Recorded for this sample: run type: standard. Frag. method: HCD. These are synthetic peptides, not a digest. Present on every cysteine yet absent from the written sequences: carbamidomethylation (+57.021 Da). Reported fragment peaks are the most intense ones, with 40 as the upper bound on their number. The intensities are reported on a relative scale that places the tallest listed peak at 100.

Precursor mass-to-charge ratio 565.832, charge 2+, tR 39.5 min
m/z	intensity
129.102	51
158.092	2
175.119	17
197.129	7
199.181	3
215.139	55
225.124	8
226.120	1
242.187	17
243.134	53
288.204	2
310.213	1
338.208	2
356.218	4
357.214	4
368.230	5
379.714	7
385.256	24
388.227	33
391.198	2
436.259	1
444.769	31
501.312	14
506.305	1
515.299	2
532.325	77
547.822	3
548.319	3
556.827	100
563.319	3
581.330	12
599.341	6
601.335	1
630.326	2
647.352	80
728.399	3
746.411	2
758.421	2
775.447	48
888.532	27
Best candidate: ELLKDFPLR
Certainty: confident, 99%
Next best: none in contention
Monoisotopic mass: 1129.6495 Da
Matched intensity: 90%
Backbone bonds with an ion: 8 of 8
Measured neutral mass: 1129.649 Da
Residues whose order the peaks leave open: none
Assignments:
y1 +R	175.119
y2 +L	288.204
y3 +P	385.256
y4 +F	532.325
y5 +D	647.352
y6 +K	775.447
y6^2	388.227
y7 +L	888.532
y7^2	444.769
y8^2 +L	501.312
b2 +EL	243.134
b3 +L	356.218
b5 +KD	599.341
b6 +F	746.411
y1-NH3	158.092
y3-NH3	368.230
y4-NH3	515.299
y5-NH3	630.326
y6-NH3	758.421
y6-NH3^2	379.714
y7-NH3^2	436.259
b2-H2O	225.124
b3-H2O	338.208
b5-H2O	581.330
b6-H2O	728.399
a2	215.139
precursor-H2O^2	556.827
internal-LK	242.187
internal-LKD	357.214
internal-KDF	391.198